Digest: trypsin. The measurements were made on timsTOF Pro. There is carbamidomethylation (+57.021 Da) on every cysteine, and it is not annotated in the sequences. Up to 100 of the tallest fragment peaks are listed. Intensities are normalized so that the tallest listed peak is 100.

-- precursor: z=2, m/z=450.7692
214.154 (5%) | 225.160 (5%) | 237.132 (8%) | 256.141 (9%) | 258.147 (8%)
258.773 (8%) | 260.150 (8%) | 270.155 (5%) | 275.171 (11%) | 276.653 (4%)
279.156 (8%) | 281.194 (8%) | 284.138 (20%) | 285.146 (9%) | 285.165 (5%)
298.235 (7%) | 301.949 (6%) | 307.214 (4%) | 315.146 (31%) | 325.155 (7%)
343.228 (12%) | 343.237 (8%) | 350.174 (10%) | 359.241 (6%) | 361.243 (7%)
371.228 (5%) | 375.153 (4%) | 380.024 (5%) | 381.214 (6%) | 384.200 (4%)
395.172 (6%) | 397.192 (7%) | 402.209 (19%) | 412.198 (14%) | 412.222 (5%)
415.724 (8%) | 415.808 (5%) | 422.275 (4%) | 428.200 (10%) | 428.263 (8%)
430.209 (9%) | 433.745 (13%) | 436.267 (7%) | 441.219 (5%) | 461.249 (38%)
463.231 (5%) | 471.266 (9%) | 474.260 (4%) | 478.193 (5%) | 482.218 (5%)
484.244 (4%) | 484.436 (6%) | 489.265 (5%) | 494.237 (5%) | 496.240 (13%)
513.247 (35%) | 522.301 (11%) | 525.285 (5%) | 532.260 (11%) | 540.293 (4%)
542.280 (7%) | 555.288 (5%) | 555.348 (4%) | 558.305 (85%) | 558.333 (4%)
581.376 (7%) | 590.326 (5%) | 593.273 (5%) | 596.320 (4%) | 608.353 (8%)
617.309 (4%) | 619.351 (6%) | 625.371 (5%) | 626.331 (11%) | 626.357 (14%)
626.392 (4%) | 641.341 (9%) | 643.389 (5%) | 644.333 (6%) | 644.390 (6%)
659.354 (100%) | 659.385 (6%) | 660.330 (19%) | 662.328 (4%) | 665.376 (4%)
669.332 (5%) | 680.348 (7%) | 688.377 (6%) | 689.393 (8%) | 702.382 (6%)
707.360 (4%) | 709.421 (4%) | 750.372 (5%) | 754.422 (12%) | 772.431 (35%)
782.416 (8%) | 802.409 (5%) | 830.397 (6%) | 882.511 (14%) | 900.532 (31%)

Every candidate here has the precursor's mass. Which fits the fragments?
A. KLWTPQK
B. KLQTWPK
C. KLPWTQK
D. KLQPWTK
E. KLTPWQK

Option E, KLTPWQK. The number of matched b and y ions is 6 for A, 3 for B, 5 for C, 3 for D and 8 for E.

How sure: very high, 99%
Fragment annotation:
659.354,y5
558.305,y4
461.249,y3
513.247,internal-TPWQ
772.431,y6
900.532,prec
412.198,internal-PWQ
626.357,b5
754.422,b6
275.171,y2
641.341,y5-H2O
608.353,b5-H2O
258.147,y2-NH3
343.237,b3
225.160,b2-NH3
540.293,y4-H2O
422.275,b4-H2O